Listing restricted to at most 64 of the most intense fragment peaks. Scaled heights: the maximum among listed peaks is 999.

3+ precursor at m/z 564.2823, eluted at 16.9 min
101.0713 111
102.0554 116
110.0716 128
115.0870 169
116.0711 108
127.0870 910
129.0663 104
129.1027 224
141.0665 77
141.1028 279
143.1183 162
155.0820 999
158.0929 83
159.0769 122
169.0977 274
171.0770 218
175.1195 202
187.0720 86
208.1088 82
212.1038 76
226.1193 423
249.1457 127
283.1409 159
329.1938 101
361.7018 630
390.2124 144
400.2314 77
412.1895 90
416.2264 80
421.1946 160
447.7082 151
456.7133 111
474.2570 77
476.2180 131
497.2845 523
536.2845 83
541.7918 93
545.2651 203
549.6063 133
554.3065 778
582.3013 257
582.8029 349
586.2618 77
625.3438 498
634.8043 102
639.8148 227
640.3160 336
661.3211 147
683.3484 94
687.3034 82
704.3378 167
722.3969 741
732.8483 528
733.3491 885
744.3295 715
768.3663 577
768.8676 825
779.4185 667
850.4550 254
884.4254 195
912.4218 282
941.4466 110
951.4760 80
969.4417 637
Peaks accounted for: int AG-CO 101.0713, Imm-E 102.0554, int GP-CO 127.0870, int AG 129.0663, b_2-H2O+ 141.0665, int PA-CO 141.1028, int GP 155.0820, y_1-NH3+ 158.0929, b_2+ 159.0769, int PA 169.0977, y_1+ 175.1195, int GE 187.0720, int AGP 226.1193, y_5++ 249.1457, int GPAG 283.1409, y_3+ 329.1938, y_8++ 361.7018, y_9++ 390.2124, y_4+ 400.2314, b_9++ 421.1946, b_10-H2O++ 447.7082, b_10++ 456.7133, y_11++ 474.2570, b_11-H2O++ 476.2180, y_5+ 497.2845, y_6+ 554.3065, y_7+ 625.3438, b_7+ 687.3034, y_8+ 722.3969, b_8+ 744.3295, y_9+ 779.4185, y_10+ 850.4550, a_10+ 884.4254, b_10+ 912.4218, a_11+ 941.4466, b_11+ 969.4417
Call: TGDRGEAGPAGPAGPAGPR (prob. 99%)
Modifications: none
Molecular formula: C69H111N25O25
Monoisotopic mass: 1689.8183 Da
Precursor mass error: +4.0 ppm
Matched intensity: 63%
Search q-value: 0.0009
Stretches of unproven order: T1-G2, D3-A7, G17-P18

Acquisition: Sample details: organism: Panthera tigris; material: bone; setting: modern museum specimen; extract: ammonium bicarbonate extraction, trypsin digestion. The protein sample was treated with trypsin for digestion. Precursors were fragmented using HCD; instrument: Orbitrap Exploris 480.